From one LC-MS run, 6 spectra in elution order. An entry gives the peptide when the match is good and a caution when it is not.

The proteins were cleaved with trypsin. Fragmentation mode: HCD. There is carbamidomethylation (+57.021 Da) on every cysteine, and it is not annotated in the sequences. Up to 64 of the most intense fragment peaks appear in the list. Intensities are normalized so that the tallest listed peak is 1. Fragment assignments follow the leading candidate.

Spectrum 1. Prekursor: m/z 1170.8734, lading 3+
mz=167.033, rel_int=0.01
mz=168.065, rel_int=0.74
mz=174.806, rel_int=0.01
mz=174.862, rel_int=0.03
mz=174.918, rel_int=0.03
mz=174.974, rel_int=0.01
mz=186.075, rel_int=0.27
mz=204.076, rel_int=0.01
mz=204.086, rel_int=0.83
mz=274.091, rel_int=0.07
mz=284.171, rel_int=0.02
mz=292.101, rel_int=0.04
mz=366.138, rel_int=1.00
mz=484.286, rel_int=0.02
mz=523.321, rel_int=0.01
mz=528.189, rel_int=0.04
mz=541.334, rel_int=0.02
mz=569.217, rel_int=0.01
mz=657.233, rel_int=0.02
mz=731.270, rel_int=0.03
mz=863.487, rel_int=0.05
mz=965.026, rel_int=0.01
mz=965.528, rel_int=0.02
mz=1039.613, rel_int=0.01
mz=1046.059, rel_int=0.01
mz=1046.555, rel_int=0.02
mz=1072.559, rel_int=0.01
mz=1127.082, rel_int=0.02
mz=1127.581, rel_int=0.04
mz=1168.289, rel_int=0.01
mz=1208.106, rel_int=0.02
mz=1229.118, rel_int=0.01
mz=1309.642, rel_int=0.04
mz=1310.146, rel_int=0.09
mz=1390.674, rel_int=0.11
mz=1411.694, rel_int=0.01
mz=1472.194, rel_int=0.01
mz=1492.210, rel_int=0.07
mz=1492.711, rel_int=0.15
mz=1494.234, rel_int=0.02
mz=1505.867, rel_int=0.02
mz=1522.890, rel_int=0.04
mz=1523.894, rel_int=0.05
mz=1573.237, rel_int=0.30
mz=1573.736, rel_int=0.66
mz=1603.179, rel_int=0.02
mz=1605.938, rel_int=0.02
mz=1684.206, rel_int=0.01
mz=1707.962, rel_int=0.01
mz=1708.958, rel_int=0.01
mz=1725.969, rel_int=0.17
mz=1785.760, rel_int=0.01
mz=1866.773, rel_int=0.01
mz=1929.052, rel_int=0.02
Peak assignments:
284.171,y2 +HK
484.286,y4 +SI
541.334,b6
1039.613,b11
965.528,y9-NH3
523.321,b6-H2O
168.065,ox HexNAc-2H2O
186.075,ox HexNAc-H2O
204.086,ox HexNAc
366.138,ox HexHexNAc
528.189,ox Hex2HexNAc
863.487,Y1(2+)
965.026,Y2(2+)
1046.059,Y3(2+)
1127.082,Y4(2+)
1208.106,Y5(2+)
1522.890,Y0
1725.969,Y1
1929.052,Y2
1046.555,Y3(2+) iso1
1127.581,Y4(2+) iso1
1523.894,Y0 iso1
Top hit: VVTVAALGTNISIHK with an N-glycan of about 1988 Da, composition not settled
Estimated confidence: fairly confident, 90%
Competing matches: n/a
Neutral mass: 3509.598 Da

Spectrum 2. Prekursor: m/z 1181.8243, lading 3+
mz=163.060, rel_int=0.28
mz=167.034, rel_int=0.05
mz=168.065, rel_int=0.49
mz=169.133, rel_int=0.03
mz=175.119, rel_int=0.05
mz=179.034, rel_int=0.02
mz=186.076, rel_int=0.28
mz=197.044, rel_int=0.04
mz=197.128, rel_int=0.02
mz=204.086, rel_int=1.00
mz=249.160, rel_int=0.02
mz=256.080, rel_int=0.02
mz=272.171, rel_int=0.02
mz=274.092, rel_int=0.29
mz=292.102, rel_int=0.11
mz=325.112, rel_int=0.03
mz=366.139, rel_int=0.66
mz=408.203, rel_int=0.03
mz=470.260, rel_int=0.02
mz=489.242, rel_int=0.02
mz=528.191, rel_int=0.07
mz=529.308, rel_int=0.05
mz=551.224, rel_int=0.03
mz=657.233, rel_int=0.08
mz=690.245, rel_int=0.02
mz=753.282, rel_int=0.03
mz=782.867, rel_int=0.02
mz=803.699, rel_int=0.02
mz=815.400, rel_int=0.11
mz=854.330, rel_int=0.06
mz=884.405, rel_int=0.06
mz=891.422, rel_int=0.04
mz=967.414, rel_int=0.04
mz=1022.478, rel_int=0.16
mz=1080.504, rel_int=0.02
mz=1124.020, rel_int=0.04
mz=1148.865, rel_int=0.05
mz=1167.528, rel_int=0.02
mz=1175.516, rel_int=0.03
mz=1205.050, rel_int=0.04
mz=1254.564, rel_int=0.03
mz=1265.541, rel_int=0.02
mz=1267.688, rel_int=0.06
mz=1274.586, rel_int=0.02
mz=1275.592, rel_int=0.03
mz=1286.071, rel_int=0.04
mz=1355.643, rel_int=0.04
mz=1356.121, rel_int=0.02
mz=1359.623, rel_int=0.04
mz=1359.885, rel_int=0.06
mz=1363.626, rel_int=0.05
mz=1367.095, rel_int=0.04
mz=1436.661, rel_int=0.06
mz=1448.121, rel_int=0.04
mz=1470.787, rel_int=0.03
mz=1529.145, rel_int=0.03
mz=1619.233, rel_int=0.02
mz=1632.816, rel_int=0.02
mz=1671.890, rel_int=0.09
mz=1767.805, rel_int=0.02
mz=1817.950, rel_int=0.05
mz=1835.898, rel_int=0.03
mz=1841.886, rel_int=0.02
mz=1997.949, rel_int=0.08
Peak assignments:
175.119,y1 +R
551.224,y4 +CSE
753.282,y6 +SD
854.330,y7 +T
967.414,y8 +L
1080.504,y9 +L
1167.528,y10 +S
1254.564,y11 +S
782.867,y14(2+) +PVN
325.112,y5-NH3(2+)
249.160,a2
168.065,ox HexNAc-2H2O
186.076,ox HexNAc-H2O
204.086,ox HexNAc
366.139,ox HexHexNAc
528.191,ox Hex2HexNAc
803.699,Y3(3+)
1022.478,Y1(2+)
1124.020,Y2(2+)
1205.050,Y3(2+)
1286.071,Y4(2+)
1367.095,Y5(2+)
169.133,int. PV-CO
197.128,int. PV
Top hit: YLPVNSSLLTSDCSER with an N-glycan of about 1703 Da, composition not settled
Estimated confidence: fairly confident, 90%
Competing matches: n/a
Neutral mass: 3542.451 Da

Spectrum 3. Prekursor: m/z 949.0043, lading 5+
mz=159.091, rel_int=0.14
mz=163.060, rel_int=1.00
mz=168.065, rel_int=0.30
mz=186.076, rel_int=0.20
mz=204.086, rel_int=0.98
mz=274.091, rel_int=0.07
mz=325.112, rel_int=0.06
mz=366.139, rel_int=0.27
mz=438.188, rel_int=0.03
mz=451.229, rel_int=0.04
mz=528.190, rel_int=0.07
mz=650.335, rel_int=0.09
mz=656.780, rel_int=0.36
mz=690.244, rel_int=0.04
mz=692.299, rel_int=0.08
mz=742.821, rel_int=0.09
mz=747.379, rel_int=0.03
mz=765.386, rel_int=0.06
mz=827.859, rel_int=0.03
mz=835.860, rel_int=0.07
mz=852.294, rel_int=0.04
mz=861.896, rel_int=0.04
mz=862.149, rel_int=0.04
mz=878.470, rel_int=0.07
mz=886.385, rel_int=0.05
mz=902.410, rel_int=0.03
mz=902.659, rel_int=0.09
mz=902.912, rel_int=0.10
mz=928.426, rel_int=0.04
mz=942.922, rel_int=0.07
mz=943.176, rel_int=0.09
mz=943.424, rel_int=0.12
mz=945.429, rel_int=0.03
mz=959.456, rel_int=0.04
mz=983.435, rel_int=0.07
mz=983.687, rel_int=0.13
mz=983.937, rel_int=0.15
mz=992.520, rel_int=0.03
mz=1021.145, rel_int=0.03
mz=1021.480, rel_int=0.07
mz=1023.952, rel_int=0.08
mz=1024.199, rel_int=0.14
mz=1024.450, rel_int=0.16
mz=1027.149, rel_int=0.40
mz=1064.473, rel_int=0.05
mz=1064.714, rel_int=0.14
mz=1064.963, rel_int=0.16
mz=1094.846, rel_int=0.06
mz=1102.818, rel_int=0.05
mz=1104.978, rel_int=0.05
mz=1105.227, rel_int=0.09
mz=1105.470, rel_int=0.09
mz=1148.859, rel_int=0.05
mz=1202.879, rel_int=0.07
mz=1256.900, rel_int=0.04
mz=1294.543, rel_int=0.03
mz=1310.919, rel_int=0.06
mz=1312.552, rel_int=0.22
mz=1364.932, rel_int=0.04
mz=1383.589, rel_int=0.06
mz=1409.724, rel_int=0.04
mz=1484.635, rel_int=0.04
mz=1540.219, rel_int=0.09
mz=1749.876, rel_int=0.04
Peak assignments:
650.335,y6
928.426,y8 +YD
1312.552,y12
656.780,y12(2+)
438.188,y12(3+)
1383.589,y13 +A
692.299,y13(2+)
1484.635,y14 +T
742.821,y14(2+)
835.860,y15(2+) +W
886.385,y16(2+) +T
942.922,y17(2+) +L
451.229,b4
765.386,b8
878.470,b9 +I
992.520,b10 +N
1294.543,y12-H2O
168.065,ox HexNAc-2H2O
186.076,ox HexNAc-H2O
204.086,ox HexNAc
366.139,ox HexHexNAc
528.190,ox Hex2HexNAc
861.896,Y3(4+)
902.410,Y4(4+)
959.456,Y0(3+)
1027.149,Y1(3+)
1094.846,Y2(3+)
1148.859,Y3(3+)
1202.879,Y4(3+)
1256.900,Y5(3+)
1540.219,Y1(2+)
159.091,imm W
862.149,Y3(4+) iso1
902.659,Y4(4+) iso1
902.912,Y4(4+) iso2
943.424,y17(2+) iso1
Top hit: AEIHGGSLINLTWTAPGDDYDHGTAHK, glycosylated (about 1865 Da of glycan, composition uncertain)
Estimated confidence: fairly confident, 90%
Competing matches: n/a
Neutral mass: 4739.985 Da

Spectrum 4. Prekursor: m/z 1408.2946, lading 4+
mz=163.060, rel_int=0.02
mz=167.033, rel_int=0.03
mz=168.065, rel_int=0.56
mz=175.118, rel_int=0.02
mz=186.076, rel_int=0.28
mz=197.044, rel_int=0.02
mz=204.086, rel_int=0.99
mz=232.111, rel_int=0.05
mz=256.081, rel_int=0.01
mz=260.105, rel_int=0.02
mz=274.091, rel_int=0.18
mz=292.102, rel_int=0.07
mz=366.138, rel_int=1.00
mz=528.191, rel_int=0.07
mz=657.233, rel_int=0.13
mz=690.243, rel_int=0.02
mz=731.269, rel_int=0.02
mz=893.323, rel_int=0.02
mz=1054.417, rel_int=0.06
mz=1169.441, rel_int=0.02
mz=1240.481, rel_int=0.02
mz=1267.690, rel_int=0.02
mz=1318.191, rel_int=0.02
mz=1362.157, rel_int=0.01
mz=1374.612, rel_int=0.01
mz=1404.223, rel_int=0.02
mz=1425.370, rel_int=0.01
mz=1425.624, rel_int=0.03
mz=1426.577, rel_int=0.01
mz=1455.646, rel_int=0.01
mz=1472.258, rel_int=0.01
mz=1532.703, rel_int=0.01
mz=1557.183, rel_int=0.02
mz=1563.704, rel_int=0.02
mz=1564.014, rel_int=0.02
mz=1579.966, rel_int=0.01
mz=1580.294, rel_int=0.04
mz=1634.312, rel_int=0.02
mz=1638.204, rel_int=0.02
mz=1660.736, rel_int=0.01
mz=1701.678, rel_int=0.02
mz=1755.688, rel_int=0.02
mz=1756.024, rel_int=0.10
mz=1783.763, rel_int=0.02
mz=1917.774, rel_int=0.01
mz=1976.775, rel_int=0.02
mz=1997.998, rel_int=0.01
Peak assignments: none
Top hit: no peptide assigned
Neutral mass: 5629.149 Da

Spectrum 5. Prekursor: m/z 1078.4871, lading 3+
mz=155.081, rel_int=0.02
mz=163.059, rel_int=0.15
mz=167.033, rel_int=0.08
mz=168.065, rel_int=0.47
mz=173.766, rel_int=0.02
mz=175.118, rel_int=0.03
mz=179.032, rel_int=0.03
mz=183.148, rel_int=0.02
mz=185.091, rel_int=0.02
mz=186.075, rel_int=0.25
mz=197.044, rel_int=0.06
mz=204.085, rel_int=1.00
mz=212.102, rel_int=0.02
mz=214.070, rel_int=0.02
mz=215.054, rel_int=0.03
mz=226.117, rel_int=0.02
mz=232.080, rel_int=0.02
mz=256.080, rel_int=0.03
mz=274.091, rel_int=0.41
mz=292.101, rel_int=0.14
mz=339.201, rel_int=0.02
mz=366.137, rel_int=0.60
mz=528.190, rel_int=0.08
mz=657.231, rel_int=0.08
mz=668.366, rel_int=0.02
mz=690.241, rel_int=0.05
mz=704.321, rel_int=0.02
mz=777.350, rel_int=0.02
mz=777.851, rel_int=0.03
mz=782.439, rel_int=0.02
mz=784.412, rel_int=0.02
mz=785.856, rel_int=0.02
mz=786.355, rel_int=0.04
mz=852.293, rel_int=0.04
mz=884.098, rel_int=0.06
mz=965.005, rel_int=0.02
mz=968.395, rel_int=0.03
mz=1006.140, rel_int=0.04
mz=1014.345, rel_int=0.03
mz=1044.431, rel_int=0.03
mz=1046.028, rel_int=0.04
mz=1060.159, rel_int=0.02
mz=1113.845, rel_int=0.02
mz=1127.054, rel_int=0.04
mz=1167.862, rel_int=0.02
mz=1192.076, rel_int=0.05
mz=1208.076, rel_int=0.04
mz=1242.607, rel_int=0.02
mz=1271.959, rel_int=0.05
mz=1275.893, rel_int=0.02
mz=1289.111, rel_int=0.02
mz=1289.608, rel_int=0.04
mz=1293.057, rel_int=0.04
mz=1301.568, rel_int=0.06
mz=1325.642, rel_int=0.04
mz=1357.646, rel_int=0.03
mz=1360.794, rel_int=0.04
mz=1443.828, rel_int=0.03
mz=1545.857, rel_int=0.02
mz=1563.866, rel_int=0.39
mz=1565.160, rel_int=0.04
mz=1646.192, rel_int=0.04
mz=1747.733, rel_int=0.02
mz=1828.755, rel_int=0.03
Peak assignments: none
Top hit: no reliable match
Neutral mass: 3232.439 Da

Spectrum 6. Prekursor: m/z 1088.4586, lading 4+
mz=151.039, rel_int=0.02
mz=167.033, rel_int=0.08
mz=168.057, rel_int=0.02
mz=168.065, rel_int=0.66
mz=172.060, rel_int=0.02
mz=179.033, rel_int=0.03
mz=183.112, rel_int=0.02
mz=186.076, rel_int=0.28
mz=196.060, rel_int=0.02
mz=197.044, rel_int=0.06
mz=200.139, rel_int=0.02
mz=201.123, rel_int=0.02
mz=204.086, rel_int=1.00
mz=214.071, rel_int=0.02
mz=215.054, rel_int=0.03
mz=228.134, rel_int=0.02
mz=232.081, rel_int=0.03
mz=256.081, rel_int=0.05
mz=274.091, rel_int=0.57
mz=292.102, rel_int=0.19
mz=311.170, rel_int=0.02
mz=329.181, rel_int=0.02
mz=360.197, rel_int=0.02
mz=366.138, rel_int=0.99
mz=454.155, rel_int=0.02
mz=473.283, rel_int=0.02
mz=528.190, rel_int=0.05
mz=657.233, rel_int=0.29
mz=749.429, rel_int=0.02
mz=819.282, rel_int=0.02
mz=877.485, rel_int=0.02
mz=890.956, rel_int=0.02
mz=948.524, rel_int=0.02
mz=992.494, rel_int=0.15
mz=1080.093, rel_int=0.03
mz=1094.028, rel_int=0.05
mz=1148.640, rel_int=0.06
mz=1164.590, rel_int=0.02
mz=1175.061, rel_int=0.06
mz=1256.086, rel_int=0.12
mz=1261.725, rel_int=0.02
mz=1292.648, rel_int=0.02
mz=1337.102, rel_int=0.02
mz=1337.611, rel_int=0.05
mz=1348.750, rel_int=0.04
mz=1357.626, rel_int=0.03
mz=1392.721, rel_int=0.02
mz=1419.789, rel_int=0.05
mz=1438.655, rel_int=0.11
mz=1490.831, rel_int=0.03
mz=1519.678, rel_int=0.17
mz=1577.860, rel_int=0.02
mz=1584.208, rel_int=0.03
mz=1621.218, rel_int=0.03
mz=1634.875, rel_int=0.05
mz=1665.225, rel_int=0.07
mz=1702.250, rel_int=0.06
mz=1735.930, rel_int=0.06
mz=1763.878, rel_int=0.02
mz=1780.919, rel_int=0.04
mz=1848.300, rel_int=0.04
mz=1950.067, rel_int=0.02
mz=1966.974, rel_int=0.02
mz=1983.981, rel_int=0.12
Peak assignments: none
Top hit: none found
Neutral mass: 4349.805 Da